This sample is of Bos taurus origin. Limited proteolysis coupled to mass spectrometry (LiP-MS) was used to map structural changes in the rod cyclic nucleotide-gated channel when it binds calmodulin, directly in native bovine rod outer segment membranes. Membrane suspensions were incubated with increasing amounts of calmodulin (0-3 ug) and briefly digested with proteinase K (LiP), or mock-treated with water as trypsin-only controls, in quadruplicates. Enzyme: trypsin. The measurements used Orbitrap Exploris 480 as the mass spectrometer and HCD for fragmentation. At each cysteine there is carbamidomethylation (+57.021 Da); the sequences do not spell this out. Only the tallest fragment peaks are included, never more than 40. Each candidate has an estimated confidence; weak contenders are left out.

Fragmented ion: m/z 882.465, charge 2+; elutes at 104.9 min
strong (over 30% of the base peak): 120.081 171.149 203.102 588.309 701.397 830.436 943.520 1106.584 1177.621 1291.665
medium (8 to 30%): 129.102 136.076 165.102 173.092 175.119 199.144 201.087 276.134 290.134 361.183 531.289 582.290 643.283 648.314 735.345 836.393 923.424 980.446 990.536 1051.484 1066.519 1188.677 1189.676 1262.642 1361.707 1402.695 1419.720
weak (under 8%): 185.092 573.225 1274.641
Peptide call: KFEQGFITDPVVLSPS (0.90)
Modifications: none
Chemical formula: C82H126N18O25
Calculated mass: 1762.9142 Da
Explained intensity: 20%
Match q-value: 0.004
From protein: Inosine-5'-monophosphate dehydrogenase 1 (IMPDH1, A0JNA3)
Protein positions: 109-124
Peptide ends: one end was not made by the enzyme
Order not fixed by the main ion series: K1-D9, P15-S16
Fragment ions: 120.081 [imm(F)], 185.092 [y2-H2O], 203.102 [y2], 290.134 [y3], 582.290 [b10++], 1066.519 [b9], 1262.642 [b11], 1361.707 [b12]